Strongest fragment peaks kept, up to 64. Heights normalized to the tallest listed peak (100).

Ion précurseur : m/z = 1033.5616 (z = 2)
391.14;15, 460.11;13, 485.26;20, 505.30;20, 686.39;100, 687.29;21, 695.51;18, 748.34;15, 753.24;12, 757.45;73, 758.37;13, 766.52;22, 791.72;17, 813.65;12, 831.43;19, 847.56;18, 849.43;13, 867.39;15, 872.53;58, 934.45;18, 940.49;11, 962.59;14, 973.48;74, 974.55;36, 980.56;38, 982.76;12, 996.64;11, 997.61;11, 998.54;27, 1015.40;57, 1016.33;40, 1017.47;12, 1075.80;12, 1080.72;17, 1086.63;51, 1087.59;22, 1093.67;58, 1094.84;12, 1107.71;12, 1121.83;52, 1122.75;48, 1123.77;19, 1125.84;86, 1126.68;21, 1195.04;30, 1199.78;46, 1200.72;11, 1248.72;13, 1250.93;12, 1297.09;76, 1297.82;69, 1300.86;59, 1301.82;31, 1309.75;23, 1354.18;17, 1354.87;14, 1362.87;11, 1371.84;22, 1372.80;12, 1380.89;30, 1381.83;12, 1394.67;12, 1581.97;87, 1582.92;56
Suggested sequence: VVTGQPLATLLTDAPEAVDR
Reliability: near certain
Modified residues: none
Theoretical neutral mass: 2065.1055 Da
Species: Cutibacterium granulosum
Order taken from the database: V1-Q5, P6-L7, P15-E16, A17-R20
Interpreted peaks:
391.14;15 "n/a", 460.11;13 "y4", 485.26;20 "b5", 505.30;20 "n/a", 686.39;100 "y6", 687.29;21 "y6 M+1", 695.51;18 "b7", 748.34;15 "b8-H2O", 753.24;12 "n/a", 757.45;73 "y7", 758.37;13 "y7 M+1", 766.52;22 "b8", 791.72;17 "y15++", 813.65;12 "n/a", 831.43;19 "n/a", 847.56;18 "n/a", 849.43;13 "b9-H2O", 867.39;15 "b9", 872.53;58 "y8", 934.45;18 "n/a", 940.49;11 "n/a", 962.59;14 "b10-H2O", 973.48;74 "y9", 974.55;36 "y9 M+1", 980.56;38 "b10", 982.76;12 "n/a", 996.64;11 "n/a", 997.61;11 "n/a", 998.54;27 "n/a", 1015.40;57 "n/a", 1016.33;40 "n/a", 1017.47;12 "n/a", 1075.80;12 "b11-H2O", 1080.72;17 "n/a", 1086.63;51 "y10", 1087.59;22 "y10 M+1", 1093.67;58 "b11", 1094.84;12 "b11 M+1", 1107.71;12 "n/a", 1121.83;52 "n/a", 1122.75;48 "n/a", 1123.77;19 "n/a", 1125.84;86 "n/a", 1126.68;21 "n/a", 1195.04;30 "n/a", 1199.78;46 "y11", 1200.72;11 "y11 M+1", 1248.72;13 "n/a", 1250.93;12 "n/a", 1297.09;76 "n/a", 1297.82;69 "n/a", 1300.86;59 "y12", 1301.82;31 "y12 M+1", 1309.75;23 "b13", 1354.18;17 "n/a", 1354.87;14 "n/a", 1362.87;11 "b14-H2O", 1371.84;22 "y13", 1372.80;12 "y13 M+1", 1380.89;30 "b14", 1381.83;12 "b14 M+1", 1394.67;12 "n/a", 1581.97;87 "y15", 1582.92;56 "y15 M+1"

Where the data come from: Taxon: Cutibacterium granulosum DSM 20700. The protein sample was treated with trypsin for digestion. Instrument used: Orbitrap Fusion Lumos. Fragmentation used: CID. Fragment m/z values are accurate only to about 0.5.